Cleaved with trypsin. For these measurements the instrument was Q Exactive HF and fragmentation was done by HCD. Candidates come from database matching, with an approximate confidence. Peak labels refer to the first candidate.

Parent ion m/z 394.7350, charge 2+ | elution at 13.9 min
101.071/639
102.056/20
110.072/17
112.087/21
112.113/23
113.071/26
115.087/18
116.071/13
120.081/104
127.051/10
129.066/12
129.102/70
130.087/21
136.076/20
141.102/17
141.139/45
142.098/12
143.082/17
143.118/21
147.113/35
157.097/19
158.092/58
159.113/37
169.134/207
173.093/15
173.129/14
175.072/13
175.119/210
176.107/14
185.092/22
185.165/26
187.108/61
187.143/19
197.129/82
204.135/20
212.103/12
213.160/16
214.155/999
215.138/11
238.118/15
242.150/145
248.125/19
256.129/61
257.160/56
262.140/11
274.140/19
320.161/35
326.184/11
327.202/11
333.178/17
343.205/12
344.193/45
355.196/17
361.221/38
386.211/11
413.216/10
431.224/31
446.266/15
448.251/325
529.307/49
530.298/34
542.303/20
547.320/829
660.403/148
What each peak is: y1 +R (175.12), y3 +SV (361.22), y4 +S (448.25), y5 +V (547.32), y6 +L (660.40), b1 +(+57.02)-A (129.07), b2 +L (242.15), y1-NH3 (158.09), y2-NH3 (257.16), y3-NH3 (344.19), y4-NH3 (431.22), y5-H2O (529.31), y5-NH3 (530.30), a1 (101.07), a2 (214.16), internal VS-CO (159.11), internal SS (175.07), internal LV-CO (185.17), internal VS (187.11), internal LV (213.16), internal VSS-H2O (256.13), internal VSS (274.14), immonium R-NH3 (112.09)
Shortlist:
* (+57.02)-ALVSSVR (prob. 0.85)
Mods: carbamidomethylation on the N-terminus
Formula: C33H61N11O11
Monoisotopic mass: 787.4552 Da
Explained intensity: 77%
Backbone bonds with an ion: 5 of 6
Neutral mass: 787.455 Da
Residues whose order the peaks leave open: S5-V6